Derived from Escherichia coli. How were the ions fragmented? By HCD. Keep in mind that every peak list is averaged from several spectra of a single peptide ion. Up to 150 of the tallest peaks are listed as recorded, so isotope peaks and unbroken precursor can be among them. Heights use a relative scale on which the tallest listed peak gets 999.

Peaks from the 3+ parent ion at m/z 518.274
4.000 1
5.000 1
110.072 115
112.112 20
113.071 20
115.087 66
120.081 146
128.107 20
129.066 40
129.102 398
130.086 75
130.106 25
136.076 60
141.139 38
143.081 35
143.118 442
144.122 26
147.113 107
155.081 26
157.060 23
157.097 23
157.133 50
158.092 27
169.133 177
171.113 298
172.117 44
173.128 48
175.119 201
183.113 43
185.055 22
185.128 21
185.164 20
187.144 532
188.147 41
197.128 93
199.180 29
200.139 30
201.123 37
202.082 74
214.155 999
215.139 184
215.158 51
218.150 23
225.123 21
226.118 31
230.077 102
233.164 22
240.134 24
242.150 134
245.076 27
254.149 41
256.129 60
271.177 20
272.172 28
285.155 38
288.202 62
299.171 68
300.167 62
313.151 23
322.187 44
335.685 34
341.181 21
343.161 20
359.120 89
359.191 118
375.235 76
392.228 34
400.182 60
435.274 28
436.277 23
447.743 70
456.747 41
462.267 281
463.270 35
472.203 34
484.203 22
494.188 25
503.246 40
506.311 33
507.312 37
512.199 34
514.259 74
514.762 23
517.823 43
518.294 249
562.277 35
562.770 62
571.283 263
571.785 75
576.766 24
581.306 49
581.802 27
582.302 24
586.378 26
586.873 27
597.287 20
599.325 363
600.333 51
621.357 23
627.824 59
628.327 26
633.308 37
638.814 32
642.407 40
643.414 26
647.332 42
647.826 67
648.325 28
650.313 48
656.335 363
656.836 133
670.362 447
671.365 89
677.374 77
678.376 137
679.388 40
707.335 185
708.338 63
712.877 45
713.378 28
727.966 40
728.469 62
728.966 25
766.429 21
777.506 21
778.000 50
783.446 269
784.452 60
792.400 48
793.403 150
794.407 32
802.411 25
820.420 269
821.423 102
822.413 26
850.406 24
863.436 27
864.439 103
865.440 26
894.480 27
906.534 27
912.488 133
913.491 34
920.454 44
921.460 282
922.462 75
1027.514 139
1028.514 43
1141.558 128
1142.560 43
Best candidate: [Carbamidomethyl]-ALGLNDELAHSSIR
Posterior probability: 99%
Formula: C65H109N21O23 | Theoretical neutral mass: 1551.8005 Da | Matched intensity: 56% | Bonds covered: 13 of 13 | Protein match: Cysteine desulfurase IscS (iscS, P0A6B7) | Residues: 341-354
Peak assignments: 175.12 is y1, 288.20 is y2, 375.24 is y3, 462.27 is y4, 599.33 is y5, 300.17 is y5²⁺, 670.36 is y6, 335.69 is y6²⁺, 783.45 is y7, 392.23 is y7²⁺, 912.49 is y8, 456.75 is y8²⁺, 1027.51 is y9, 514.26 is y9²⁺, 1141.56 is y10, 571.28 is y10²⁺, 627.82 is y11²⁺, 656.34 is y12²⁺, 712.88 is y13²⁺, 129.07 is b1, 242.15 is b2, 299.17 is b3, 633.31 is b12²⁺, 158.09 is y1-NH3, 894.48 is y8-H2O, 447.74 is y8-H2O²⁺, 562.28 is y10-H2O²⁺, 562.77 is y10-NH3²⁺, 647.33 is y12-H2O²⁺, 647.83 is y12-NH3²⁺, 214.16 is a2, 271.18 is a3, 143.12 is internal LG-CO, 157.13 is internal LA-CO, 171.11 is internal LG, 173.13 is internal SI-CO, 183.11 is internal SI-H2O, 185.13 is internal LA, 201.12 is internal SI, 202.08 is internal ND-CO, 230.08 is internal ND, 245.08 is internal DE, 285.16 is internal GLN, 322.19 is internal LAH, 343.16 is internal LND, 359.12 is internal NDE, 400.18 is internal GLND, 472.20 is internal LNDE, 110.07 is imm H, 144.12 is internal LG-CO isotope, 172.12 is internal LG isotope, 215.16 is a2 isotope, 463.27 is y4 isotope, 514.76 is y9²⁺ isotope, 571.79 is y10²⁺ isotope, 600.33 is y5 isotope, 628.33 is y11²⁺ isotope, 648.33 is y12-NH3²⁺ isotope, 656.84 is y12²⁺ isotope, 671.37 is y6 isotope, 713.38 is y13²⁺ isotope, 784.45 is y7 isotope, 913.49 is y8 isotope, 1028.51 is y9 isotope, 1142.56 is y10 isotope